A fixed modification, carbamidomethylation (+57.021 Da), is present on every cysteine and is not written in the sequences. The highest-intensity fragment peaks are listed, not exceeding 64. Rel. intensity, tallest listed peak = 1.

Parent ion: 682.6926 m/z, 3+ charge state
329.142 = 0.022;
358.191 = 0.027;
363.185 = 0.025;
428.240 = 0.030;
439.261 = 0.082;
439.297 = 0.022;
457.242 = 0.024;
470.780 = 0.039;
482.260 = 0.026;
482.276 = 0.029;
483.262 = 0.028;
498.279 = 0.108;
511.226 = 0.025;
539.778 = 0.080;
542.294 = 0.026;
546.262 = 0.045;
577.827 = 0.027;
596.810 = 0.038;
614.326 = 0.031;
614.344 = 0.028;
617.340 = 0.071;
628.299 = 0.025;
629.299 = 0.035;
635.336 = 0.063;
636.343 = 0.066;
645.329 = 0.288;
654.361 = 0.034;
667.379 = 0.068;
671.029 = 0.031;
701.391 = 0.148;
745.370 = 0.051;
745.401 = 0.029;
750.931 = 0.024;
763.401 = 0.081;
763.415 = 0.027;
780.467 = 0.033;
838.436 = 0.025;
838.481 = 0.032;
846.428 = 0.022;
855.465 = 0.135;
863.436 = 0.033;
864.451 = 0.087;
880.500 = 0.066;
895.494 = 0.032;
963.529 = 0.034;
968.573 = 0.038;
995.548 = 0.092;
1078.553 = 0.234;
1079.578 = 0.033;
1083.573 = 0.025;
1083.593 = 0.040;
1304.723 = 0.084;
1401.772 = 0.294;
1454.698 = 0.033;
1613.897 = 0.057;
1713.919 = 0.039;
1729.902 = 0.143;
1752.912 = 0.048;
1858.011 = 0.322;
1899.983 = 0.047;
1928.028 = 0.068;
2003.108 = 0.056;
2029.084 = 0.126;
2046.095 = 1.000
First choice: STKDNVPLIDVTQHGFFK, 99%
Elemental formula: C93H144N24O28
Bonds covered: 14 of 17
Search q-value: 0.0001
Protein: Large ribosomal subunit protein uL15x (RPL27AC, P49637)
Measured neutral mass: 2045.056 Da
Order not fixed by the main ion series: S1-T2, D4-N5, G15-F16
Peak identities:
m/z 498.279: y4
m/z 635.336: y5 +H
m/z 763.401: y6 +Q
m/z 864.451: y7 +T
m/z 963.529: y8 +V
m/z 482.260: y8(2+)
m/z 1078.553: y9 +D
m/z 539.778: y9(2+)
m/z 1304.723: y11 +LI
m/z 1401.772: y12 +P
m/z 701.391: y12(2+)
m/z 750.931: y13(2+) +V
m/z 1729.902: y15 +DN
m/z 1858.011: y16 +K
m/z 546.262: b5
m/z 645.329: b6 +V
m/z 855.465: b8 +PL
m/z 428.240: b8(2+)
m/z 1083.573: b10 +ID
m/z 542.294: b10(2+)
m/z 1752.912: b16
m/z 1899.983: b17 +F
m/z 846.428: y7-18
m/z 628.299: b6-17
m/z 363.185: b7-17(2+)
m/z 838.436: b8-17
m/z 2046.095: precursor
m/z 439.261: PLID internal

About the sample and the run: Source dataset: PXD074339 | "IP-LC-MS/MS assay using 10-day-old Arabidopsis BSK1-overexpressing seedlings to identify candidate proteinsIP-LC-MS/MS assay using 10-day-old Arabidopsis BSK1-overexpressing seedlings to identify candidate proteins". Organism: Arabidopsis thaliana. Conditions of this sample: material: seedlings; time: 10 days; extract: anti-GFP immunoprecipitation. Peptides were produced with trypsin as the protease. Acquired on timsTOF Pro with CID.